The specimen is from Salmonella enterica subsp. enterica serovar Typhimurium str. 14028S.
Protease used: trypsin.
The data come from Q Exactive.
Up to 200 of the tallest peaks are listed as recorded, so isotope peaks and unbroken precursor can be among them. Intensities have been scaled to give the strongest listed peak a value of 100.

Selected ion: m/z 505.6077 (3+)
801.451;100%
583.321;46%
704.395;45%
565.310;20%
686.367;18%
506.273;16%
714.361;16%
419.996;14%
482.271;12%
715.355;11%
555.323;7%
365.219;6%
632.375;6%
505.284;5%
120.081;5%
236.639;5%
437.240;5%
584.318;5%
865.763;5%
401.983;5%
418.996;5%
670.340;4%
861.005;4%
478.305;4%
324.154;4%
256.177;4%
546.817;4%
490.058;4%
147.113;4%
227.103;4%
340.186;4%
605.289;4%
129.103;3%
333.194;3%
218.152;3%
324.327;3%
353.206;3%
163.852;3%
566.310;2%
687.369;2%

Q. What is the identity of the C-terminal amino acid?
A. Lysine [K].

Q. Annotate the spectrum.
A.
ion	m/z
y(1)	147.113
y(2)	218.152
y(3)	365.219
y(4)	478.305
y(6)	704.395
y(7)	801.451
b(2)	256.177
b(4)	482.271
b(5)	583.321
b(6)	714.361
y(1)-H2O	129.103
b(2)-NH3++	120.081
b(5)-H2O	565.310
a(5)	555.323
a(6)	686.367
PE internal	227.103
PPE internal	324.154
PEI internal	340.186
PPEI internal	437.240
b(5)-H2O isotope	566.310
a(6) isotope	687.369

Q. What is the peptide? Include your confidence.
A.
1) RVPETMPPEIFAK, 99%